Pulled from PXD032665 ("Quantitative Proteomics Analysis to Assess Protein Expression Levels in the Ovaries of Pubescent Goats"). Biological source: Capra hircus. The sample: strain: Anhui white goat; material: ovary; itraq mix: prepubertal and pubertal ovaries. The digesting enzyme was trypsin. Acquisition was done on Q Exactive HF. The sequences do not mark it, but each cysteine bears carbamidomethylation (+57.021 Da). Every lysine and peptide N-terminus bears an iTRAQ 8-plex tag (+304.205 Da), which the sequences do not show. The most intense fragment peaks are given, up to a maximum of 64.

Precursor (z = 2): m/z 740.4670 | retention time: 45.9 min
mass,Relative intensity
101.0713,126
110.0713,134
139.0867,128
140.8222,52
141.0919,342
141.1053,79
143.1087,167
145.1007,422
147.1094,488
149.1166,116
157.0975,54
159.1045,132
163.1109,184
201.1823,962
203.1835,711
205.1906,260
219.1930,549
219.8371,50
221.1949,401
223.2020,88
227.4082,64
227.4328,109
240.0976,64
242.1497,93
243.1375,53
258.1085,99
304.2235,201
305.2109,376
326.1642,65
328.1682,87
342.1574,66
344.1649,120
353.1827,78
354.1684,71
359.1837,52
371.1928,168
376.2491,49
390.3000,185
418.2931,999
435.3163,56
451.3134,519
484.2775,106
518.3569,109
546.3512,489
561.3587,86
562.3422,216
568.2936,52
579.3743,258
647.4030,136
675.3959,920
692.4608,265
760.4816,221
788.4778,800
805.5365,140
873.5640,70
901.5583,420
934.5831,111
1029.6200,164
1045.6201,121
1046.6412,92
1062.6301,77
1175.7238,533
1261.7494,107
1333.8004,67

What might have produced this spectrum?
#1 LQELIQK | 0.99

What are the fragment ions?
101.0713 imm Q
240.0976 int QE-H2O
242.1497 int IQ
258.1085 int QE
305.2109 cleaved tag
353.1827 int QEL-H2O
371.1928 int QEL
390.3000 a1
418.2931 b1
451.3134 y1
518.3569 a2
546.3512 b2
561.3587 y2-H2O
562.3422 y2-NH3
579.3743 y2
647.4030 a3
675.3959 b3
692.4608 y3
760.4816 a4
788.4778 b4
805.5365 y4
873.5640 a5
901.5583 b5
934.5831 y5
1029.6200 b6
1045.6201 y6-NH3
1062.6301 y6

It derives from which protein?
Importin-5 (IPO5, A0A452F3M1), residues 497 to 503; it is shared, with other genes numbering 4.